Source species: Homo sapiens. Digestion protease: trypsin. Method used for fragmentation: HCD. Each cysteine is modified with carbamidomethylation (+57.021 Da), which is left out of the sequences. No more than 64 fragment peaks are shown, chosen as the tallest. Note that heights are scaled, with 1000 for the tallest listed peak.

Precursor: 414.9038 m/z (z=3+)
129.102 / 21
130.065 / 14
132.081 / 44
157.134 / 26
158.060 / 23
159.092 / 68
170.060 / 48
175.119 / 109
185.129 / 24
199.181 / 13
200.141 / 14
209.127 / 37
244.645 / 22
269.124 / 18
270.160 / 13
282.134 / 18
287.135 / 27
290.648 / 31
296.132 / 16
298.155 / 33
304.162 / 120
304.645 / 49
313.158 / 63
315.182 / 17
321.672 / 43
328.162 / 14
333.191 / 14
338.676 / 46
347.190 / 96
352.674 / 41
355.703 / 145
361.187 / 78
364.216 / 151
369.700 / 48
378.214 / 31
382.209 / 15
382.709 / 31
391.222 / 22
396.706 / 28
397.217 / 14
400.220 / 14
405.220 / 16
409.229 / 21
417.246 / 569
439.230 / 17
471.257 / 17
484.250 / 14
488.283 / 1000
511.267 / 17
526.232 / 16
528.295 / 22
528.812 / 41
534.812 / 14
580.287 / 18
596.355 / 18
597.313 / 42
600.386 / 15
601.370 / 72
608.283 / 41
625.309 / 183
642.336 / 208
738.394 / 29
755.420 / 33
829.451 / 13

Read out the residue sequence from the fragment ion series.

The precursor is at m/z 414.9038, its charge is 3+, and its neutral mass is 1241.690 Da.

y fragments, read from the C-terminus, starting with one water and one proton (19.018):
y1 175.119: +156.101 = R
y2 304.162: +129.043 = E
y3 417.246: +113.084 = L/I
y4 488.283: +71.037 = A
y5 601.370: +113.087 = L/I
y7 829.451: +228.081 = possibly M + P, or N + N
Step from the last y ion to MH+: 413.25 = a gap (residues unknown)

b-ion series, N-terminus onward, starting at 1.007 (a proton):
b2 315.182: +314.175 = possibly K + W
b4 528.295: +213.113 = possibly G + R, or N + V
b5 642.336: +114.041 = N
b6 755.420: +113.084 = L/I

The complement of y 829.451 lies 99.07 from b 315.182: V
The complement of y 829.451 lies 114.04 from b 528.295: N

Result: <gap 314.175>VNNLALER, incomplete where a mass is shown. Any L could be I.

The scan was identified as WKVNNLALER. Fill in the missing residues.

The gap of 314.175 is WK, calculated 314.174.
The whole peptide comes to 1241.688 Da, against 1241.690 measured.

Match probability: 99%
Explained peaks: 488.283 (y4) | 417.246 (y3) | 642.336 (b5) | 625.309 (b5-17) | 304.162 (y2) | 175.119 (y1) | 601.370 (y5) | 159.092 (immonium W) | 313.158 (b5-17^2+) | 369.700 (b6-17^2+) | 321.672 (b5^2+) | 528.812 (y9^2+) | 209.127 (y3^2+) | 298.155 (b2-17) | 755.420 (b6) | 378.214 (b6^2+) | 738.394 (b6-17) | 287.135 (y2-17) | 157.134 (int(LA-28)) | 185.129 (int(LA)) | 244.645 (y4^2+) | 528.295 (b4) | 409.229 (p-17^3+) | 315.182 (b2) | 471.257 (y4-17) | 511.267 (b4-17) | 405.220 (b7-17^2+) | 400.220 (y3-17) | 328.162 (int(VNN)) | 829.451 (y7)